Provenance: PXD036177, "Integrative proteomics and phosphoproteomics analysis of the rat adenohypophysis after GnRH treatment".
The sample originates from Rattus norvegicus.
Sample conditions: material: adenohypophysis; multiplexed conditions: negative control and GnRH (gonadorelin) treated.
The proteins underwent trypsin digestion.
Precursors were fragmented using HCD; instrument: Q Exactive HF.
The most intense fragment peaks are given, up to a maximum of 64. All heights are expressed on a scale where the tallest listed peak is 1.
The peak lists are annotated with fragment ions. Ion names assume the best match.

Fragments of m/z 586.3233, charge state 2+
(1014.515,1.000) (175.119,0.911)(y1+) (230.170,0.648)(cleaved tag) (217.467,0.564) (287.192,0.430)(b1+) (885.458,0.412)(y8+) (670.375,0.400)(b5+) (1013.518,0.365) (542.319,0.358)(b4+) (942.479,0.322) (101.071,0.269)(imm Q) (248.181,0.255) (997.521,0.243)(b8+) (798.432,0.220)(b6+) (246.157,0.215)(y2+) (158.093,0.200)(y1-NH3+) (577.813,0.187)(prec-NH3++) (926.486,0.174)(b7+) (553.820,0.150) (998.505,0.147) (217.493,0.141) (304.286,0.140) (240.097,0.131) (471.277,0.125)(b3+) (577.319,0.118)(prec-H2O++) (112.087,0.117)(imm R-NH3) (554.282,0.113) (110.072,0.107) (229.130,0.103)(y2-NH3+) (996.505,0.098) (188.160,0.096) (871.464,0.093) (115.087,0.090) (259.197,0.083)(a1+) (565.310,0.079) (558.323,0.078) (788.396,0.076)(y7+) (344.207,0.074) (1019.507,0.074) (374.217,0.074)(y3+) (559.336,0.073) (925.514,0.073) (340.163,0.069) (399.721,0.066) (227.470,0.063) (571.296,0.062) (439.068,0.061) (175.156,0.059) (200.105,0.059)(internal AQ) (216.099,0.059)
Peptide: [+229.1629]-GPSAQQQAR
Reliability: 99%
Also possible: none
Mods: a TMT 6/10/11-plex tag on the N-terminus
Elemental formula: C45[13C]4H83N16[15N]O16
Precursor mass error: +1.0 ppm
Share of listed intensity explained: 54%
Stretches of unproven order: none